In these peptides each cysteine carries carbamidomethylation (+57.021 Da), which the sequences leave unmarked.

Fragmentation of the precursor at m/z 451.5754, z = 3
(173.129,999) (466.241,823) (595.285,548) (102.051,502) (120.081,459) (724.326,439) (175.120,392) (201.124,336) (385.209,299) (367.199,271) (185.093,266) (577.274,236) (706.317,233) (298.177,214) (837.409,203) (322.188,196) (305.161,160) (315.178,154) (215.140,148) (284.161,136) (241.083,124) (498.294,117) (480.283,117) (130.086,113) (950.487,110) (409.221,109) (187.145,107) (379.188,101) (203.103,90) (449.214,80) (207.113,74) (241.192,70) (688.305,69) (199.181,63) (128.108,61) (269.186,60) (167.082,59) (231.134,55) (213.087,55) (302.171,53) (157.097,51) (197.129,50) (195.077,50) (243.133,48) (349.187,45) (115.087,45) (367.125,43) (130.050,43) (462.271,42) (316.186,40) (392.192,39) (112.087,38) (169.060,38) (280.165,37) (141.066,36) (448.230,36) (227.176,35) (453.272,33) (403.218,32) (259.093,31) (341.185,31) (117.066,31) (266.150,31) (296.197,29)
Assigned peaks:
- 112.087: immonium R-NH3
- 120.081: immonium F
- 173.129: a2
- 175.120: y1
- 185.093: internal TT-H2O
- 187.145: internal LT-CO
- 197.129: internal LT-H2O
- 199.181: internal LL-CO
- 201.124: b2
- 203.103: internal TT
- 215.140: internal LT
- 227.176: internal LL
- 241.083: internal EE-H2O
- 243.133: internal LE
- 259.093: internal EE
- 284.161: b3-H2O
- 298.177: internal LTT-H2O
- 302.171: b3
- 305.161: y2-NH3
- 316.186: internal LTT
- 322.188: y2
- 385.209: b4-H2O
- 392.192: y3-NH3
- 403.218: b4
- 409.221: y3
- 448.230: y4-H2O
- 449.214: y4-NH3
- 466.241: y4
- 498.294: b5-H2O
- 577.274: y5-H2O
- 595.285: y5
- 706.317: y6-H2O
- 724.326: y6
- 837.409: y7
- 950.487: y8
Plausible peptides:
#1 SLTTLLEEGSFR, probability 0.99
Chemical formula: C59H97N15O21
Monoisotopic mass: 1351.6983 Da

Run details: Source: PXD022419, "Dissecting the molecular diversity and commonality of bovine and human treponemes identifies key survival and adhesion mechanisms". Recorded for this sample: material: cell pellet. Proteins were digested with trypsin. Which instrument? Q Exactive.